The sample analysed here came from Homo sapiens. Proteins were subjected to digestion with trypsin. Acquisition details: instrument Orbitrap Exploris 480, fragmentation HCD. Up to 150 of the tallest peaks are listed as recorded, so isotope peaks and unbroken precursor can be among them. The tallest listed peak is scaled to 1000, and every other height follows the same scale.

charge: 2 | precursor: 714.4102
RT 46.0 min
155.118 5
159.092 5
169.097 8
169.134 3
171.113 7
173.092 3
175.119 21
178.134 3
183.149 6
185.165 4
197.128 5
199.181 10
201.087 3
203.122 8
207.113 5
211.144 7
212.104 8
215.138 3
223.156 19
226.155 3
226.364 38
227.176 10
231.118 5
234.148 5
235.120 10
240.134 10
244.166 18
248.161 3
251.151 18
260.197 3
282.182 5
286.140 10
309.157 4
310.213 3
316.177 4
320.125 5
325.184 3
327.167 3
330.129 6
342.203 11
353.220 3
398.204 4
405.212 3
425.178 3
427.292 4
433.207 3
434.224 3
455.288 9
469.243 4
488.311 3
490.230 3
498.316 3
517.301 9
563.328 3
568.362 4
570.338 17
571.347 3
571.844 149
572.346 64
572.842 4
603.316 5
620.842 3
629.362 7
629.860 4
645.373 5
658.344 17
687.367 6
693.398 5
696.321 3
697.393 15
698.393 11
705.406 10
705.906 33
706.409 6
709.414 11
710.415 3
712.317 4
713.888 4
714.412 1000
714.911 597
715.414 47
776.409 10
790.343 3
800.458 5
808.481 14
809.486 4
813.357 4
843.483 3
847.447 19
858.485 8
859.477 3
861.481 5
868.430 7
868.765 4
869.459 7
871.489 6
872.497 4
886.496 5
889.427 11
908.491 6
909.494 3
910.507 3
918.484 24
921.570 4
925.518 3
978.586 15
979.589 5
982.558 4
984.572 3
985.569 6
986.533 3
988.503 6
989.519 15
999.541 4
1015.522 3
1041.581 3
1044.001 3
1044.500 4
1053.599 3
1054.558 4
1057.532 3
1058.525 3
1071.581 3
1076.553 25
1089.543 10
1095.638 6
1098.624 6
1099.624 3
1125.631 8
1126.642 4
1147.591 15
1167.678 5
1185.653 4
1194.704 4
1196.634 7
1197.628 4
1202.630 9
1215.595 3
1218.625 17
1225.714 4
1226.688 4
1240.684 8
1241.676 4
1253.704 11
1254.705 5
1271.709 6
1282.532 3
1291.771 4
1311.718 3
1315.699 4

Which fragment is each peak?
175.119 y1+ +R
570.338 y6+
571.844 y11++
629.362 y12++ +D
171.113 b2+ +VA
286.140 b3+ +D
433.207 b4+ +F
490.230 b5+ +G
603.316 b6+ +L
858.485 b8+ +VR
563.328 b11++ +PLG
1253.704 b13+ +GA
709.414 y7-NH3+
808.481 y8-NH3+
921.570 y9-NH3+
978.586 y10-NH3+
1240.684 y12-NH3+
620.842 y12-NH3++
1311.718 y13-NH3+
405.212 a4+
1225.714 a13+
705.406 parent-H2O++
714.412 parent++
320.125 internal-DFG
572.346 y11++ 13C
572.842 y11++ 13C2
629.860 y12++ 13C
710.415 y7-NH3+ 13C
714.911 parent++ 13C
715.414 parent++ 13C2
809.486 y8-NH3+ 13C
979.589 y10-NH3+ 13C
1254.705 b13+ 13C

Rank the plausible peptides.
VADFGLVRPLGGAR (confident, 99%)

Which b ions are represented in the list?
b2, b3, b4, b5, b6, b8, b11 and b13.

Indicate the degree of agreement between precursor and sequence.
The deviation from the calculated m/z of 714.4095 is +1.0 ppm.

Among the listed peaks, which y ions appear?
y1, y6, y11 and y12.

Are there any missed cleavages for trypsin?
None present.